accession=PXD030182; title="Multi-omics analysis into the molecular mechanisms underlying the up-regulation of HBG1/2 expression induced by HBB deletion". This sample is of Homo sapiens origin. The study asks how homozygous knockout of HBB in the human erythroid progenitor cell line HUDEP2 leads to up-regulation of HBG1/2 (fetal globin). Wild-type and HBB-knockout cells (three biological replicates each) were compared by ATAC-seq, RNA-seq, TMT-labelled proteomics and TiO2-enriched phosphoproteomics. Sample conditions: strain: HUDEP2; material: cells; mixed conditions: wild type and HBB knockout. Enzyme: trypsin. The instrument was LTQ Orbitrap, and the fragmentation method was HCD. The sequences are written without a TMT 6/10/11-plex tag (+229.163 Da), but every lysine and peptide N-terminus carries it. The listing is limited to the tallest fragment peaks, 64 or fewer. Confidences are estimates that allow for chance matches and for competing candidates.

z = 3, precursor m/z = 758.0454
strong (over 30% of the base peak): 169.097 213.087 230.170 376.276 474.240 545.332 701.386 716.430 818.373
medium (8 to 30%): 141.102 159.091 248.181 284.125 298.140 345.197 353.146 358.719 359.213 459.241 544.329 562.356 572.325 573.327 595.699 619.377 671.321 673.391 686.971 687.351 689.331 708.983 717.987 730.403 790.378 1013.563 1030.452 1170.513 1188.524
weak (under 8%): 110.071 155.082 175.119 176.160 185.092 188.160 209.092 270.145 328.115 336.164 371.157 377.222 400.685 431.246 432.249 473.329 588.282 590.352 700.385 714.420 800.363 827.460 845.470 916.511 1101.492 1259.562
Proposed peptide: EN[+0.9840]GGTEPDASAPAEPGWK
Certainty: 99%
Molecular formula: C93[13C]8H152N22[15N]2O35; Calculated monoisotopic mass: 2271.1061 Da; Precursor error: +3.6 ppm; Share of listed intensity explained: 67%; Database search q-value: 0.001; Protein: Zinc finger C3HC-type protein 1 (ZC3HC1, Q86WB0); Position in protein: 442-459; Species: Homo sapiens; Precursor neutral mass: 2271.114 Da
Interpreted peaks: 141.102: int. AP-CO; 155.082: int. PG; 159.091: Imm-W; 169.097: int. AP; 185.092: int. PD-CO; 213.087: int. PD; 230.170: cleaved tag; 284.125: int. PDA; 298.140: int. PAE; 358.719: y4++; 359.213: b1; 371.157: int. PDAS; 376.276: y1; 474.240: b2; 545.332: y2-NH3; 562.356: y2; 588.282: b4; 619.377: y3; 671.321: b5-H2O; 689.331: b5; 716.430: y4; 790.378: a6; 800.363: b6-H2O; 818.373: b6; 827.460: y5-H2O; 845.470: y5; 916.511: y6; 1013.563: y7; 1030.452: b8; 1101.492: b9; 1170.513: b10-H2O; 1188.524: b10; 1259.562: b11